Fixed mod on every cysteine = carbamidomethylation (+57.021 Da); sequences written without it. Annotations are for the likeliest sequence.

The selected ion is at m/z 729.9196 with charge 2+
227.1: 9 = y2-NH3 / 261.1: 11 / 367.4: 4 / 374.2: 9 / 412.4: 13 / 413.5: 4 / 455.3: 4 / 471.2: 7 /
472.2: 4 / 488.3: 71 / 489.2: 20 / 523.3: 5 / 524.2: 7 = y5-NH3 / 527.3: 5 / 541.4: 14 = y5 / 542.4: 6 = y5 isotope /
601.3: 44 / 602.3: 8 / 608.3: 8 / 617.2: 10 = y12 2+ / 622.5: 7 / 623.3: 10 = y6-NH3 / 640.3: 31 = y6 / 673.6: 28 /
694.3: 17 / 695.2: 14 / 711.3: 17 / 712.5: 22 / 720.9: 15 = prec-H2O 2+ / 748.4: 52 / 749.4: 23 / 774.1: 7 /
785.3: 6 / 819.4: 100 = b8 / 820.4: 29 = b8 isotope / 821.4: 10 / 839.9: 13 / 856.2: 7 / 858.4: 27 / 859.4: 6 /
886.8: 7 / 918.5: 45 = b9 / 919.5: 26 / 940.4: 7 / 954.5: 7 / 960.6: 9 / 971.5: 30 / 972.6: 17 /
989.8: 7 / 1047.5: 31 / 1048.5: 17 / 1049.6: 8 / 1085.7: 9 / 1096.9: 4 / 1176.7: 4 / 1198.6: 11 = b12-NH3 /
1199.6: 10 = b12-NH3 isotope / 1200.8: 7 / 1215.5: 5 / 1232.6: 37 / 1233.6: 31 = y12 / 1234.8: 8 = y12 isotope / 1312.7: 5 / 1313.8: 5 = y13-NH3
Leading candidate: KPEAPPAKVPEAPK
How sure: 0.95
Theoretical neutral mass: 1457.8242 Da
Mass error: +0.3 ppm
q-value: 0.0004
From protein: Titin (Ttn, A2ASS6)
Stretches of unproven order: K1-P2, E3-K8, P10-K14

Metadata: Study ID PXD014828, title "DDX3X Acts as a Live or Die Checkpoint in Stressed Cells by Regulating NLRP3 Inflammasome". Species sampled: Mus musculus. BMDM lysates in NP-40 buffer immunoprecipitated with antibody and Protein A/G agarose; eluate briefly run into a 4–20% Bis-Tris gel, excised, and in-gel digested with trypsin/LysC; reversed-phase nanoLC on a Q Exactive. Conditions of this sample: material: bone marrow-derived macrophages; extract: antibody immunoprecipitate, in-gel trypsin/LysC digest. Enzyme used for proteolysis: trypsin. What were the spectra measured on? Q Exactive. MS2 resolution: low (0.5 m/z tolerance).